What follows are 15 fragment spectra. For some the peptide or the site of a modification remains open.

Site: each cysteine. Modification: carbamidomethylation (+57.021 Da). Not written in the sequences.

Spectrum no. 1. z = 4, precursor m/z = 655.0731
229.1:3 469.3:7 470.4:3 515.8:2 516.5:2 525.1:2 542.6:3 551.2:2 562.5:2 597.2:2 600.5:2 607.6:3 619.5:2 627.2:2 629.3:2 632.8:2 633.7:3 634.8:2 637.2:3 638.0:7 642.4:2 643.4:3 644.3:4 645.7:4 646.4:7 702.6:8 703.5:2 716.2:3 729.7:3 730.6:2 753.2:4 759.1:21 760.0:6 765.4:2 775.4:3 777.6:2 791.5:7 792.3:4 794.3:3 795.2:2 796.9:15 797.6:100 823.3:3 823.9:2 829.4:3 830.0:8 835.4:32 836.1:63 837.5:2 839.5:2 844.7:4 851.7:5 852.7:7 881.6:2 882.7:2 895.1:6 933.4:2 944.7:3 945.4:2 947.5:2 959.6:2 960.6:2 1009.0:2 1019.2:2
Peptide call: not identified

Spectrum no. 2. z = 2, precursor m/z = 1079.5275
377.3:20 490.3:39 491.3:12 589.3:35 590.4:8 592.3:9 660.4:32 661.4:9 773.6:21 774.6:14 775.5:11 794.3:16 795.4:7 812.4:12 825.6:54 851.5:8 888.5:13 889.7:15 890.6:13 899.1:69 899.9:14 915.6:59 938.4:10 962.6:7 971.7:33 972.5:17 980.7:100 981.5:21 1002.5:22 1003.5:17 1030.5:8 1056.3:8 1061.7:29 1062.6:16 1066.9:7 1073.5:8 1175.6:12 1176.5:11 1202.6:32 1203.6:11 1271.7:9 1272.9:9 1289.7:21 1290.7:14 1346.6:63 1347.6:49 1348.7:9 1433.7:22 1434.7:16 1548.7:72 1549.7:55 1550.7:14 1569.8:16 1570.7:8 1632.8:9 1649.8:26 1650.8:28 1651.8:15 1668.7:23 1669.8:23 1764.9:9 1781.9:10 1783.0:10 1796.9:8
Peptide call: no peptide assigned

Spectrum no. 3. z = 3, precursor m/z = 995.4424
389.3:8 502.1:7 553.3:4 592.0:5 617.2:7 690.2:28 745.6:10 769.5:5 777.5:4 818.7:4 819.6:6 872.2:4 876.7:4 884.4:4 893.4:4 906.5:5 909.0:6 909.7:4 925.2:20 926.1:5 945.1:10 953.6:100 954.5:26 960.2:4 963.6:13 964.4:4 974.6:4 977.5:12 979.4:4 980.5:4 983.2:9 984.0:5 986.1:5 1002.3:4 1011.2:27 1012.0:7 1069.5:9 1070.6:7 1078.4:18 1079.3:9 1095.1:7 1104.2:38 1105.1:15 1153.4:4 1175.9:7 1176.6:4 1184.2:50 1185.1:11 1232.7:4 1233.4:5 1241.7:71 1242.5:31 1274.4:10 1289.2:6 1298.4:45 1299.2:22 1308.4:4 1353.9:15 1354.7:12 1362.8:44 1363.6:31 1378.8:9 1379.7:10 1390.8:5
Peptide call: none found

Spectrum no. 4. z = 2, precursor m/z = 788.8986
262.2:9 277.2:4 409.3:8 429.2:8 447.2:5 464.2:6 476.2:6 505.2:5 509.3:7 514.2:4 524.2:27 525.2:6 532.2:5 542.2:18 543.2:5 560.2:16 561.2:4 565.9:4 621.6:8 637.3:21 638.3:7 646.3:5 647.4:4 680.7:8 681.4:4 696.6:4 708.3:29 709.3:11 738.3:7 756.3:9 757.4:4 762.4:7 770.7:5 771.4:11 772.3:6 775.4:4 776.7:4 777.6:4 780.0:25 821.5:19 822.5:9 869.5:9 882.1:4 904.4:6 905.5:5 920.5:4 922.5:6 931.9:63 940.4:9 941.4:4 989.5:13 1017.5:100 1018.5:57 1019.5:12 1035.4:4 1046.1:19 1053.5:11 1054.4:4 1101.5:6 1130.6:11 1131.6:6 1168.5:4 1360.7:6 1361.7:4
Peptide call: unassigned

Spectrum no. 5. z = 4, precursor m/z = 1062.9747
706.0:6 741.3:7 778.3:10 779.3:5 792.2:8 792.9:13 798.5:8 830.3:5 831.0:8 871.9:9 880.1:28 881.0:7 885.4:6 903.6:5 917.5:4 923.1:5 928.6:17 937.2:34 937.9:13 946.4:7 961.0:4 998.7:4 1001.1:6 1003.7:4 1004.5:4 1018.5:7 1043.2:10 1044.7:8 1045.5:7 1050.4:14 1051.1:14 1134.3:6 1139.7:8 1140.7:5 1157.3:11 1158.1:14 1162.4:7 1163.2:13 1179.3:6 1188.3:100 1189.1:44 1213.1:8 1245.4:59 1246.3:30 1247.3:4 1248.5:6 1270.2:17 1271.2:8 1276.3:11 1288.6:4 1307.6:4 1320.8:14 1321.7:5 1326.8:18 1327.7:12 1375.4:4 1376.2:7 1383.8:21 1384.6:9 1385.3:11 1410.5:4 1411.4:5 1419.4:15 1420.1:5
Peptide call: no confident match

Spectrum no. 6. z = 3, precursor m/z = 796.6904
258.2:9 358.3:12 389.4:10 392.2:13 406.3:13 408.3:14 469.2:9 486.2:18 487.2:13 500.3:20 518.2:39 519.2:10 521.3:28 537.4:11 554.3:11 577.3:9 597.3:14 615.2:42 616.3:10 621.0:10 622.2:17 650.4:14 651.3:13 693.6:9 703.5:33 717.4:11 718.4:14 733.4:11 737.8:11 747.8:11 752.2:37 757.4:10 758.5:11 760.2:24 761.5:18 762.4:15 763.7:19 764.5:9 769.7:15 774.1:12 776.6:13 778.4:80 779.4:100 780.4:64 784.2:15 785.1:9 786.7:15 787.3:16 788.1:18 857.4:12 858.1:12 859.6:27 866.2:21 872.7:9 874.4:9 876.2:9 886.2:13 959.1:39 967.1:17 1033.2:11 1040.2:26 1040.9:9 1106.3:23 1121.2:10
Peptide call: unknown

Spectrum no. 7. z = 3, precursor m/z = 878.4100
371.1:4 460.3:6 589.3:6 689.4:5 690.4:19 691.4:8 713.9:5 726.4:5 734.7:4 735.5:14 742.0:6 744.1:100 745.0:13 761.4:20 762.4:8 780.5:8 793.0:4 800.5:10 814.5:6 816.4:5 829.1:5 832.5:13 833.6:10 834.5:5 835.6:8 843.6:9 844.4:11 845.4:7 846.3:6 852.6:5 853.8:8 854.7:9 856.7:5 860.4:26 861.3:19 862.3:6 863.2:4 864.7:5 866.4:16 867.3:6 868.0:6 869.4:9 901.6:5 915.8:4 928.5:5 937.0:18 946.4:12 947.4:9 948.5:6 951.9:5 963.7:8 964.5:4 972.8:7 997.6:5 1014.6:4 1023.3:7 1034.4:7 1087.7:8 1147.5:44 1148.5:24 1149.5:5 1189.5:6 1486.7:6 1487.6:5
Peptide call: no peptide assigned

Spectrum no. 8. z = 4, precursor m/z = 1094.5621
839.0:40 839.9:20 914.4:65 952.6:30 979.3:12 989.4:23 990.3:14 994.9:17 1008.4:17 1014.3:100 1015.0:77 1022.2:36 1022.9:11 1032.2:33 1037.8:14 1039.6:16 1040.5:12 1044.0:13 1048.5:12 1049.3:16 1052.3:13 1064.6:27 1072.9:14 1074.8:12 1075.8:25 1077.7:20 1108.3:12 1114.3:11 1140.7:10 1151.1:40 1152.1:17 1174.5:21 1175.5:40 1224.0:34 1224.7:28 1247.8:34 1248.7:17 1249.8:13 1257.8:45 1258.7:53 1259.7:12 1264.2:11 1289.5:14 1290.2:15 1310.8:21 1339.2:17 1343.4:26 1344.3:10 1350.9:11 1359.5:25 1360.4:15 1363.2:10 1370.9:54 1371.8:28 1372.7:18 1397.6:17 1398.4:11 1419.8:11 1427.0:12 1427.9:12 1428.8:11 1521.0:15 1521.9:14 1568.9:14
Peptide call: no reliable match

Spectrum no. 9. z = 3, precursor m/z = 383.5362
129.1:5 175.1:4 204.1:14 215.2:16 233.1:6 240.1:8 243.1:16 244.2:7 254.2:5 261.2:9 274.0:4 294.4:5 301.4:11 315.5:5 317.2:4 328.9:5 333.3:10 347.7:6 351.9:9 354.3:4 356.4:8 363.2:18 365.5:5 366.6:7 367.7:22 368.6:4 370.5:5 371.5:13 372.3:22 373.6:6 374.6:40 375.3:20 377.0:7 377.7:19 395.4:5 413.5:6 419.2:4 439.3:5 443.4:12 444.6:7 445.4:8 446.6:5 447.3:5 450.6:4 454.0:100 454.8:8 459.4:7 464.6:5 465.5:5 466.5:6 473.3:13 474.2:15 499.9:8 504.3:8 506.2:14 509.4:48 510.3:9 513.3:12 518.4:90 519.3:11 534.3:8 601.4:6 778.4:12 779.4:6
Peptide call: no peptide assigned

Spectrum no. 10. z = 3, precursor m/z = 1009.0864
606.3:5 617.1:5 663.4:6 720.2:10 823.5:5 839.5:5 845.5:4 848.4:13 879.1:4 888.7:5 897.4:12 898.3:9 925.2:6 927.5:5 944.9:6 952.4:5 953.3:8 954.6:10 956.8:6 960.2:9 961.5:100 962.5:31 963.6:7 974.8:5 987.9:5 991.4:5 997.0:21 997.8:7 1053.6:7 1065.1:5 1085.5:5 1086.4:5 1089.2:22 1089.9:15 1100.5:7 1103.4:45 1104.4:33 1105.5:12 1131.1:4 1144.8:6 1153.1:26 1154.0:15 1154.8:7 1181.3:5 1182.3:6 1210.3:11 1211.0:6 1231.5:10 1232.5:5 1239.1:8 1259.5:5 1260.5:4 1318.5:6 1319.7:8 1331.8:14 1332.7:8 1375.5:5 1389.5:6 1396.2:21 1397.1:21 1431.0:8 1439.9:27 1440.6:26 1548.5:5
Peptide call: none found

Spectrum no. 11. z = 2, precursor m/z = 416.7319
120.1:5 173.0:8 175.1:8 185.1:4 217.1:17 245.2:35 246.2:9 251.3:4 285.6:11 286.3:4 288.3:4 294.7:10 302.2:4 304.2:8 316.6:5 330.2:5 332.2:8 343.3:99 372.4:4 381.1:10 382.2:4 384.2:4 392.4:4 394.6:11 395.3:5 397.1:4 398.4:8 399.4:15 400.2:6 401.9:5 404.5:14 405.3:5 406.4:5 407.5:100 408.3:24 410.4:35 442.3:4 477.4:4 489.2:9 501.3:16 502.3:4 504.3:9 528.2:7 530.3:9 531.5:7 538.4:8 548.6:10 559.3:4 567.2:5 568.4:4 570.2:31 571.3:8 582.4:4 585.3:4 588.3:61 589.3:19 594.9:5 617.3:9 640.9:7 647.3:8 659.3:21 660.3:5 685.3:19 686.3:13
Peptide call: FPSPGVTK (0.90)
Precursor mass error: +0.2 ppm
Marked peaks: 217.1 -> a2+, 245.2 -> b2+, 294.7 -> y6++, 304.2 -> a3+, 330.2 -> y3-NH3+, 332.2 -> b3+, 343.3 -> y7++, 407.5 -> precursor-H2O++, 501.3 -> y5+, 502.3 -> y5+ isotope, 585.3 -> b6+, 588.3 -> y6+, 589.3 -> y6+ isotope, 685.3 -> y7+

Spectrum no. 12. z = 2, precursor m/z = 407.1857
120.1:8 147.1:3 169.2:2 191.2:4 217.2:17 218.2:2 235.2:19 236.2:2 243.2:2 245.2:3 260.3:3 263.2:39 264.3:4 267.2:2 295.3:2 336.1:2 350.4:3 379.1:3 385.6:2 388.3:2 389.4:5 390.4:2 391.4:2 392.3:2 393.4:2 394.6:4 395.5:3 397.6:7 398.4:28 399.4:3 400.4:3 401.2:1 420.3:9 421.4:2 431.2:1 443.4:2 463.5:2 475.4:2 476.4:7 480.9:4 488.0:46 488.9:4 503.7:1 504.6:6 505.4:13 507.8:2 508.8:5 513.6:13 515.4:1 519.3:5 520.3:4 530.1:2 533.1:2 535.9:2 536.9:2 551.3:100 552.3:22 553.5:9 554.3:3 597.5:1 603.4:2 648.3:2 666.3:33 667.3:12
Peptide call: unknown

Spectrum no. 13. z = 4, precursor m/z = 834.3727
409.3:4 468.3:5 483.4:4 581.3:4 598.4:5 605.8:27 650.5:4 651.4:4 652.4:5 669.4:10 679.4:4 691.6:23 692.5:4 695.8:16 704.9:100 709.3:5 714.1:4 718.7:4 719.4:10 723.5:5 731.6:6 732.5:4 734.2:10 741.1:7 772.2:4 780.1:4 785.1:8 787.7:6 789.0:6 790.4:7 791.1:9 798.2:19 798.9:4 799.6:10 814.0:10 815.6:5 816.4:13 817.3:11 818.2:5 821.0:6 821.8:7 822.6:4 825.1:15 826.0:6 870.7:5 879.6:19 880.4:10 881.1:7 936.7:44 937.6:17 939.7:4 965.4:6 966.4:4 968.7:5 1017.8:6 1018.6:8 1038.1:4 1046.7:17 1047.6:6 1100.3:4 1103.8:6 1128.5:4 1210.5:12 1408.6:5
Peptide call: no reliable match

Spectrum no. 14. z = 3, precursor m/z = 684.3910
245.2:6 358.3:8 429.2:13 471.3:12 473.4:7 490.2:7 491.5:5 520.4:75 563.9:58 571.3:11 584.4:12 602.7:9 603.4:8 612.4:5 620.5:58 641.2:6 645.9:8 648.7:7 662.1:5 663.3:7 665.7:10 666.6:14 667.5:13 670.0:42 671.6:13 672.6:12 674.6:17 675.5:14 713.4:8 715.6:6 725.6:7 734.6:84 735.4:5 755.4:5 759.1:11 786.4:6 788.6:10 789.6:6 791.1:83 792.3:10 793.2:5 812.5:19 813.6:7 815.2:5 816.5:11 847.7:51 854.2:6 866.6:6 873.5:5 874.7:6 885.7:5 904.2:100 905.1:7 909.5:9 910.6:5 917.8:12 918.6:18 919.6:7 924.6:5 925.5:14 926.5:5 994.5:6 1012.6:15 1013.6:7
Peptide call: unidentified

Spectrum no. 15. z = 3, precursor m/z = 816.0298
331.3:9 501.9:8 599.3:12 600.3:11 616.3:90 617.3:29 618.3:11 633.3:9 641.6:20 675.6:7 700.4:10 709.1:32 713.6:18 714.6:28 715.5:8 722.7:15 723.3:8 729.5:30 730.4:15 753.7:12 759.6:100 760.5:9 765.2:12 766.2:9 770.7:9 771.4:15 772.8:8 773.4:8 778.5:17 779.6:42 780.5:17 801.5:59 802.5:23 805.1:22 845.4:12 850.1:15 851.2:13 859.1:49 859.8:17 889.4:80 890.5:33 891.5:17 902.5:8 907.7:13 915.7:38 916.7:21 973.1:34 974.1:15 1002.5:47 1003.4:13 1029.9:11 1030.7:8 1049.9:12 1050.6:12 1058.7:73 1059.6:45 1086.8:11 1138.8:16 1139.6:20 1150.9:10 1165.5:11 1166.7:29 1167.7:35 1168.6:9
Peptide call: not identified

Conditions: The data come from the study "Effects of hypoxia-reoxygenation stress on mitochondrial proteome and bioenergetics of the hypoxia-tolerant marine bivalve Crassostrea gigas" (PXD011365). Derived from Magallana gigas. Proteolytic enzyme: trypsin. Fragment masses are of low resolution, good to about 0.5 m/z.